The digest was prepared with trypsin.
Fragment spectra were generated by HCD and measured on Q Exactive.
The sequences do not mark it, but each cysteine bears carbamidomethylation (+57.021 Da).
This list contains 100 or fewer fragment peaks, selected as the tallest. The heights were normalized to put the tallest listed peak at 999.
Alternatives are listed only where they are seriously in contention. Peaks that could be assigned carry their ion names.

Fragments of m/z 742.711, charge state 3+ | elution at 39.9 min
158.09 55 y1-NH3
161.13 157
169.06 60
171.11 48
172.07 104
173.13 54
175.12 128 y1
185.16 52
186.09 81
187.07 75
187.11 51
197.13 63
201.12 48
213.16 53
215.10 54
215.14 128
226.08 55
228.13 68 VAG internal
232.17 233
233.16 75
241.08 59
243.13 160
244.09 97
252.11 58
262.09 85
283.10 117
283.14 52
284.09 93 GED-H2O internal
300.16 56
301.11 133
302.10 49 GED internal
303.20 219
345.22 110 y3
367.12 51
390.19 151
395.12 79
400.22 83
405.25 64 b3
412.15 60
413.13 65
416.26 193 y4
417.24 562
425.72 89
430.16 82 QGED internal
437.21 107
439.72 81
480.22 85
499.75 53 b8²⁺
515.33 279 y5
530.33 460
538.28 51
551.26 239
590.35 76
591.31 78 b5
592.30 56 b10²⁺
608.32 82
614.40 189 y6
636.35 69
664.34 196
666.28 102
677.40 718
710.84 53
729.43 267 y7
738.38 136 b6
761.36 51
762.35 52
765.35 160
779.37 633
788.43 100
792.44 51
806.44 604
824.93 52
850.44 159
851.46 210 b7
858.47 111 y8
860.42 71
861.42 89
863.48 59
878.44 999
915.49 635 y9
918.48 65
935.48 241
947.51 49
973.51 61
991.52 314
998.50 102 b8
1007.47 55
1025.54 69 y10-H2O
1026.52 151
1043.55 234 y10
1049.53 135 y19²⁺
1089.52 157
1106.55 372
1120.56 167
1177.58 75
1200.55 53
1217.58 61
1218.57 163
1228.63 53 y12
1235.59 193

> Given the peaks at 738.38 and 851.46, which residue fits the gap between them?
The two peaks differ by 113.08; this matches leucine or isoleucine (L/I), residue mass 113.08.

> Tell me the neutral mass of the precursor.
Evaluating 3 × (m/z − 1.00728) gives 2225.111 Da.

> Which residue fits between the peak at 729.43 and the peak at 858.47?
A residue mass of 129.04, that of glutamate (E), matches the observed gap of 129.04.

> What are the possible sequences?
KLYGEFLM(ox)NAQGEDVVAGIR (very strong, 99%)

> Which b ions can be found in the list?
b3, b5, b6, b7, b8 and b10.

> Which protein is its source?
Pyruvate, phosphate dikinase (Cthe_1308, A3DF11, Acetivibrio thermocellus), residues 266 to 285 (other genes whose proteins hold it: 1).